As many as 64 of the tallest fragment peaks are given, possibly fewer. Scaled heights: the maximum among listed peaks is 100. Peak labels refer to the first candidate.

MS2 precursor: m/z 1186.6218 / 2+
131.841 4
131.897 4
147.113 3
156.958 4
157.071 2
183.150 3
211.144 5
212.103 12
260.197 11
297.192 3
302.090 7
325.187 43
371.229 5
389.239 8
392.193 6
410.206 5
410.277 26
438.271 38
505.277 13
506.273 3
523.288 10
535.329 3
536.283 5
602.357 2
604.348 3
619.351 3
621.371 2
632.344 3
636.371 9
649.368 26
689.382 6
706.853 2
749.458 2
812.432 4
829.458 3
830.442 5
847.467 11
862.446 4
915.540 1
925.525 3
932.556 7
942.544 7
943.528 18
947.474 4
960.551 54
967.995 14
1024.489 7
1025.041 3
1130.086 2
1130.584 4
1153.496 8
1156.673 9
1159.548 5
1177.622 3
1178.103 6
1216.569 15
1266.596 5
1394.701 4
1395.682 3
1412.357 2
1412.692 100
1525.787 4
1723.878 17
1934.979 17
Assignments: 147.113 y1+ +K; 260.197 y2+ +I; 389.239 y3+ +E; 602.357 y5+ +NV; 689.382 y6+ +S; 947.474 y8+ +EE; 1159.548 y10+ +PD; 1216.569 y11+ +G; 1412.692 y13+ +PV; 706.853 y13++; 1525.787 y14+ +I; 1723.878 y16+ +PT; 862.446 y16++; 1934.979 y18+ +PN; 967.995 y18++; 1130.086 y21++ +PNL; 211.144 b2+ +LP; 325.187 b3+ +N; 438.271 b4+ +L; 535.329 b5+ +P; 649.368 b6+ +N; 847.467 b8+ +PT; 960.551 b9+ +I; 1156.673 b11+ +PV; 371.229 y3-H2O+; 632.344 b6-NH3+; 829.458 b8-H2O+; 830.442 b8-NH3+; 942.544 b9-H2O+; 943.528 b9-NH3+; 183.150 a2+; 297.192 a3+; 410.277 a4+; 621.371 a6+; 932.556 a9+; 1177.622 precursor-H2O++; 1178.103 precursor-NH3++; 212.103 internal-PN; 410.206 internal-PNPT; 523.288 internal-PNPTI; 536.283 internal-PNLPN; 1130.584 y21++ 13C
Top hit: LPNLPNPTIPVGPDEESNVEIK - 99%
PTMs: none
Chemical formula: C105H170N26O36
Monoisotopic mass: 2371.2271 Da
Error: +0.8 ppm
Share of listed intensity explained: 84%
Bonds covered: 16 of 21
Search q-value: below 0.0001
From protein: Serine--tRNA ligase (serS, A0A3Q8CB08)
Position in protein: 104-125
Taxon: Liquorilactobacillus hordei
Measured neutral mass: 2371.229 Da
Order not fixed by the main ion series: P7-T8, P10-V11, P13-D14, N18-V19

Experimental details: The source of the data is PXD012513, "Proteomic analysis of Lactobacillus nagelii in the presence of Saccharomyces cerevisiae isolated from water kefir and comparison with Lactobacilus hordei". Cultures TCA-precipitated, acetone washed, urea lysis with glass-bead disruption, DTT reduction, chloroacetamide alkylation, trypsin digestion, C18 desalting; nanoLC C18 120 min gradient on Q Exactive HF, data-dependent HCD, label-free. Experimental condition: organism: Liquorilactobacillus hordei; strain: TMW 1.1822; material: whole culture cells; treatment: none (single culture); time: 10 hour; medium: water kefir medium. Protein cleavage by trypsin. Fragmentation: HCD; instrument: Q Exactive HF.